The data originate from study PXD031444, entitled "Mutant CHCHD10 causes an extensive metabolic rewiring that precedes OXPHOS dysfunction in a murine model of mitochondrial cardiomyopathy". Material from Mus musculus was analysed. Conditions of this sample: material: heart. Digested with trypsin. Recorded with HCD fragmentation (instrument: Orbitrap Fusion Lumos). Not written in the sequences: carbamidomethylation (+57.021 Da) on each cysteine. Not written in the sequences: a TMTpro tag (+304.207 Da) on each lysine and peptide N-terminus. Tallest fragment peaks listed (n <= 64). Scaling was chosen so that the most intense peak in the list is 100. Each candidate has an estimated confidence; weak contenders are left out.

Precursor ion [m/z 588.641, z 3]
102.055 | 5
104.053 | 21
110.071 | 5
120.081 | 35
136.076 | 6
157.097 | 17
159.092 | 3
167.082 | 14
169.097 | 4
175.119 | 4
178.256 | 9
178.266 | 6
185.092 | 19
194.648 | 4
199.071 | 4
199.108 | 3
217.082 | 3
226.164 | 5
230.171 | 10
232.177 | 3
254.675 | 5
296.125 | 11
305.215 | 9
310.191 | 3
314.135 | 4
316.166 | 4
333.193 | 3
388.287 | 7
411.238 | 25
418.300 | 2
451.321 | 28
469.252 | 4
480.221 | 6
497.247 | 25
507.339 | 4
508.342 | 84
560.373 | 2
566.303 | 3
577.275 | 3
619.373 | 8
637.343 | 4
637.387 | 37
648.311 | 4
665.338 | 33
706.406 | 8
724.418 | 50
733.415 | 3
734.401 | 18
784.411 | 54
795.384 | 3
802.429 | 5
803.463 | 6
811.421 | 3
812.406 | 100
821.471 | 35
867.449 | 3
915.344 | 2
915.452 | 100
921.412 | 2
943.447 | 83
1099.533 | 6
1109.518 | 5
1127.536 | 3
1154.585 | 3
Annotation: y1 = 451.32, y1^2 = 226.16, y2 = 508.34, y2^2 = 254.68, y3 = 637.39, y4 = 784.41, y5 = 915.45, b7 = 1127.54, y3-H2O = 619.37, y3-H2O^2 = 310.19, b7-H2O = 1109.52, a7 = 1099.53, Imm-E = 102.06, Imm-M = 104.05, cleaved tag = 305.22
Call: VAVCDMM(+15.99)EGK
Reliability: uncertain
Close rivals: VAVCDM(+15.99)MEGK [outside chance]
Measured neutral mass: 1762.901 Da